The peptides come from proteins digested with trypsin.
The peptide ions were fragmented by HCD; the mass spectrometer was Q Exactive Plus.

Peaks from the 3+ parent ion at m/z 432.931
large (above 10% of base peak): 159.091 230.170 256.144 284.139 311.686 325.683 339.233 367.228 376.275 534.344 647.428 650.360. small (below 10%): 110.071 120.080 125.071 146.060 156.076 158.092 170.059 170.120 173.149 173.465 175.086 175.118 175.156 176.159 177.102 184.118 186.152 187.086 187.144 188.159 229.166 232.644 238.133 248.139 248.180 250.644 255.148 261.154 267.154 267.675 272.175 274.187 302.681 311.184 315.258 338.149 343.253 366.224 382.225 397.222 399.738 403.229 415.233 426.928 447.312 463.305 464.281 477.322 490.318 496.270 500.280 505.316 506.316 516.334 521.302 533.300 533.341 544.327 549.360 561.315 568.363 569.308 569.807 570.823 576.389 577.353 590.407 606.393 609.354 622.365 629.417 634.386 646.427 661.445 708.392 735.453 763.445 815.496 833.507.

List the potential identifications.
1. [TMT6plex]-HPWLTGK[TMT6plex] (strong, 95%)

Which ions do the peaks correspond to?
110.071 (H immonium) | 159.091 (W immonium) | 184.118 (b1++) | 230.170 (tag ion) | 232.644 (b2++) | 256.144 (int. PW-CO) | 267.675 (y3++) | 284.139 (int. PW) | 325.683 (b3++) | 339.233 (a1+) | 367.228 (b1+) | 376.275 (y1+) | 382.225 (b4++) | 397.222 (int. PWL) | 426.928 (precursor-H2O+++) | 464.281 (b2+) | 516.334 (y3-H2O+) | 534.344 (y3+) | 622.365 (a3+) | 629.417 (y4-H2O+) | 647.428 (y4+) | 650.360 (b3+) | 735.453 (a4+) | 763.445 (b4+) | 815.496 (y5-H2O+) | 833.507 (y5+)

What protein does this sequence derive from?
calcium/calmodulin-dependent protein kinase (CTHT_0057770, G0SCM6, Chaetomium thermophilum), residues 275 to 281.

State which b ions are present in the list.
b1, b2, b3 and b4.